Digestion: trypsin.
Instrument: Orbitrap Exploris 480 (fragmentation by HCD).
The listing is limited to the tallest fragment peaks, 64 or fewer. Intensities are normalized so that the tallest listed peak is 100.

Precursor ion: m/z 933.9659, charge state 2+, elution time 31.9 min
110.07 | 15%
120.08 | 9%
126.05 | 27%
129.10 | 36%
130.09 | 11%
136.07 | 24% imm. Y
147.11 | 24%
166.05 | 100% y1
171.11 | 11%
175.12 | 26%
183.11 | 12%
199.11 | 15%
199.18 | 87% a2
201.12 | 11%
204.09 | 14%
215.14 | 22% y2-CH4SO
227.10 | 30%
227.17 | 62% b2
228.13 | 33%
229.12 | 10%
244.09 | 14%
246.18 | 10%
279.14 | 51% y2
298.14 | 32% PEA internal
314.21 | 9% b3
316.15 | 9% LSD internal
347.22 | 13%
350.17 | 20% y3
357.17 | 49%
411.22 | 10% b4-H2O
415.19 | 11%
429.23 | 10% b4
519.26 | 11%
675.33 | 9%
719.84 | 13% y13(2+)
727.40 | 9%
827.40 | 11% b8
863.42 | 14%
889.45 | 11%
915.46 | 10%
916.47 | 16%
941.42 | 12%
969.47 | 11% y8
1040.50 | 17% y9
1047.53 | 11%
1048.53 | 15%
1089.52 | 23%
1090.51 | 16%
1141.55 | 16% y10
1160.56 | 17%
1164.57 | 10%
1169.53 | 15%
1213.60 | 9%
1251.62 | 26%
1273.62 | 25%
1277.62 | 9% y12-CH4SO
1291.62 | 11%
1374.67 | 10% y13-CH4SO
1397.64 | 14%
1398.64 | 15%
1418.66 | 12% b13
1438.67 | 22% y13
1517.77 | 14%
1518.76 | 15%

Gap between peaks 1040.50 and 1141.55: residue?
Between the peaks lies a gap of 101.05, matching threonine (T), for which the residue mass is 101.05.

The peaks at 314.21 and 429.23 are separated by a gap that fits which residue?
The interval measures 115.02 and matches aspartate (D), residue mass 115.03.

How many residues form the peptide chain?
17 residues.

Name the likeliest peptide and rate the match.
ILSDPEATANDKYVALM(ox)
Certainty: very strong

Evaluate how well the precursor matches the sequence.
m/z calculated: 933.9613. Resulting error: +4.9 ppm.

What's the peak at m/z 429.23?
Identity of m/z 429.23: b4 - the first 4 residues (ILSD), charge 1+.

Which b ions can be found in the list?
b2, b3, b4, b8 and b13.

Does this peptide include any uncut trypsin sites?
Yes; the enzyme missed 1, after K12.